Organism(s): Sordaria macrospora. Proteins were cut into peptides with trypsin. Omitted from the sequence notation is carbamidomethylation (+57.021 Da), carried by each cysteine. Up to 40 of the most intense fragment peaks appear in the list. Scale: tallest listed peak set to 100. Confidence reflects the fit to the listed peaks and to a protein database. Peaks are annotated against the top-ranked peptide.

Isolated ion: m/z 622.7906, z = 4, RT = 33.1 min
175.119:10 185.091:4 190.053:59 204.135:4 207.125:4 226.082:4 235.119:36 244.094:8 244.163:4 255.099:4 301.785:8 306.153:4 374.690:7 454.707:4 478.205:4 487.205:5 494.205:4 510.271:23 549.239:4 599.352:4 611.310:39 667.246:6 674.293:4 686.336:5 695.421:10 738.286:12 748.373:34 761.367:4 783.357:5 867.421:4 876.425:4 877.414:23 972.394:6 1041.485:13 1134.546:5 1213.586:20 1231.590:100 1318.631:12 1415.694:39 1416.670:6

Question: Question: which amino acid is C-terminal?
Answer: R (arginine).

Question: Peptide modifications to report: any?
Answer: Yes, it is modified: acetylation on the N-terminus and oxidation on M1.

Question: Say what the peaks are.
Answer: [(175.12, "y1 +R"), (510.27, "y4 +SFT"), (611.31, "y5 +T"), (748.37, "y6 +H"), (374.69, "y6^2+"), (877.41, "y7 +E"), (1134.55, "y10 +GSL"), (1231.59, "y11 +P"), (1318.63, "y12 +S"), (1415.69, "y13 +P"), (190.05, "b1 +(+42.01)-M(+15.99)"), (667.25, "b5"), (738.29, "b6 +A"), (972.39, "b8 +PH"), (1213.59, "y11-18"), (867.42, "y16-17^2+"), (255.10, "b2-64"), (185.09, "internal PS"), (207.13, "internal PH-28"), (226.08, "internal EN-18"), (235.12, "internal PH"), (244.09, "internal EN"), (306.15, "internal PHA"), (478.21, "internal ENPH")]

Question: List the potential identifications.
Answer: {"(+42.01)-M(+15.99)ENPHAPHTPSPGSLEHTSFTR": "99%"}